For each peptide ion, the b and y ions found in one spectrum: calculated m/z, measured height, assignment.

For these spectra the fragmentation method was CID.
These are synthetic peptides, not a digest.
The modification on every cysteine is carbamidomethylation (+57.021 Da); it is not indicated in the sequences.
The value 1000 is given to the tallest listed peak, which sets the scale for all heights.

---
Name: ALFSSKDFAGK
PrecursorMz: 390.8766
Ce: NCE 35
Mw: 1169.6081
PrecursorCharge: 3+
mass_to_charge: [138.089, 147.113, 185.128, 204.134, 211.624, 269.137, 275.171, 317.682, 332.197, 333.184, 375.195, 376.701, 419.229, 420.217, 422.240, 448.729, 484.248, 493.751, 506.261, 537.267, 550.293, 634.356, 665.362, 749.383, 752.394, 839.426, 896.451]
h: [1, 5, 85, 1, 2, 2, 6, 7, 9, 4, 6, 17, 3, 49, 5, 2, 2, 1000, 1, 11, 39, 3, 1, 1, 1, 1, 1]
label: ["y3^2", "y1", "b2", "y2", "y4^2", "y5^2", "y3", "b6^2", "b3", "y6^2", "b7^2", "y7^2", "b4", "y8^2", "y4", "b8^2", "b9^2", "y9^2", "b5", "y5", "y10^2", "b6", "y6", "b7", "y7", "y8", "b8"]

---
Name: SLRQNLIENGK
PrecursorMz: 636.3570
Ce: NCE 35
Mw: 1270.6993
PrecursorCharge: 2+
mass_to_charge: [201.123, 204.134, 300.167, 318.177, 337.198, 357.224, 394.219, 413.251, 447.220, 458.248, 477.772, 485.283, 534.793, 536.299, 560.304, 563.304, 592.841, 599.326, 673.388, 712.410, 787.431, 825.494, 915.489, 954.537, 1068.580, 1071.591, 1125.601, 1184.675]
h: [20, 166, 24, 362, 2, 99, 81, 42, 321, 28, 19, 67, 49, 97, 255, 135, 42, 190, 73, 430, 68, 1000, 78, 927, 558, 33, 442, 3]
label: ["b2", "y2", "b5^2", "y3", "y6^2", "b3", "y7^2", "b7^2", "y4", "y8^2", "b8^2", "b4", "b9^2", "y9^2", "y5", "b10^2", "y10^2", "b5", "y6", "b6", "y7", "b7", "y8", "b8", "b9", "y9", "b10", "y10"]

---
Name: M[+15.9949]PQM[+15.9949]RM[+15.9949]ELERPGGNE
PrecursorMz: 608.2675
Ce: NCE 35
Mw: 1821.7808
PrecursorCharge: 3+
mass_to_charge: [245.095, 262.103, 315.154, 319.125, 338.649, 373.154, 376.146, 412.167, 436.217, 473.199, 476.688, 520.189, 533.230, 574.256, 597.751, 629.300, 652.307, 675.802, 676.291, 724.328, 725.824, 752.839, 758.343, 781.350, 789.854, 823.326, 838.371, 838.380, 871.427, 952.369, 1000.469, 1065.453, 1147.505, 1194.495, 1303.606]
h: [73, 23, 7, 18, 35, 47, 10, 73, 31, 203, 160, 38, 282, 11, 32, 168, 227, 304, 304, 26, 661, 102, 711, 400, 657, 16, 1000, 1000, 160, 8, 42, 4, 15, 1, 1]
label: ["b2", "y2", "y6^2", "y3", "b5^2", "b3", "y4", "b6^2", "y8^2", "y5", "b7^2", "b4", "b8^2", "y10^2", "b9^2", "y6", "y11^2", "b10^2", "b5", "b11^2", "y12^2", "b12^2", "y7", "b13^2", "y13^2", "b6", "b14^2", "y14^2", "y8", "b7", "y9", "b8", "y10", "b9", "y11"]

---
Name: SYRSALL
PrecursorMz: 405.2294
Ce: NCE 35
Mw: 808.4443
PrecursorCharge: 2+
mass_to_charge: [132.102, 245.186, 251.103, 280.182, 283.140, 316.223, 339.682, 361.713, 494.236, 559.356, 565.273, 678.357, 722.420]
h: [210, 134, 29, 2, 7, 18, 195, 7, 16, 119, 187, 1000, 4]
label: ["y1", "y2", "b2", "y5^2", "b5^2", "y3", "b6^2", "y6^2", "b4", "y5", "b5", "b6", "y6"]